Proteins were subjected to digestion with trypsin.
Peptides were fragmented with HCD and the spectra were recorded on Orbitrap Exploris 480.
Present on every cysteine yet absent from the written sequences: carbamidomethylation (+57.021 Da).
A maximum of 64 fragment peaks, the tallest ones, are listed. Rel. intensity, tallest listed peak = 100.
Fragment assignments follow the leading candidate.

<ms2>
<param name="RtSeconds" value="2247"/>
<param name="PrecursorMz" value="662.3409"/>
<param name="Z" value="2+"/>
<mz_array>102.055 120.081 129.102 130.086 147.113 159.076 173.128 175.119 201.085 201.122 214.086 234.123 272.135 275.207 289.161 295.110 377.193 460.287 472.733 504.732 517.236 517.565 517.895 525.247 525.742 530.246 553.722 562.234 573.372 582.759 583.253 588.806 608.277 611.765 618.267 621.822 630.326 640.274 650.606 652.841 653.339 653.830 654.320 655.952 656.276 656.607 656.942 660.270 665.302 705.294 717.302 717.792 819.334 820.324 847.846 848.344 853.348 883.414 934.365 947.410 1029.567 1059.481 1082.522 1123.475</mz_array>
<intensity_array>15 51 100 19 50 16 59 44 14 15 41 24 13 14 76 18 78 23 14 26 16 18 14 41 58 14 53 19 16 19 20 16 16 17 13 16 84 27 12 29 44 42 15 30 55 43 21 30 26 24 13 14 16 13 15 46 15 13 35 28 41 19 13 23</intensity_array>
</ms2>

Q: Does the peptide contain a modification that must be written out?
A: Yes, the peptide carries oxidation on M2.

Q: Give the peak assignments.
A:
147.113: y1+ +K
275.207: y2+ +K
460.287: y4+ +GQ
573.372: y5+ +I
1029.567: y9+
588.806: y10++ +M(+15.99)
295.110: b2+ +FM(+15.99)
129.102: y1-H2O+
130.086: y1-NH3+
653.339: prec-H2O++
653.830: prec-NH3++
102.055: Imm-E
120.081: Imm-F

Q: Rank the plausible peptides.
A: FM(+15.99)NNEVIGQKK
Chance of being right: 99%
Close rivals: none found

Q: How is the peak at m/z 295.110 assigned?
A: m/z 295.110 is identified as b2+, representing the first 2 residues (FM), charge 1+.

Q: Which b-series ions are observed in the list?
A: b2.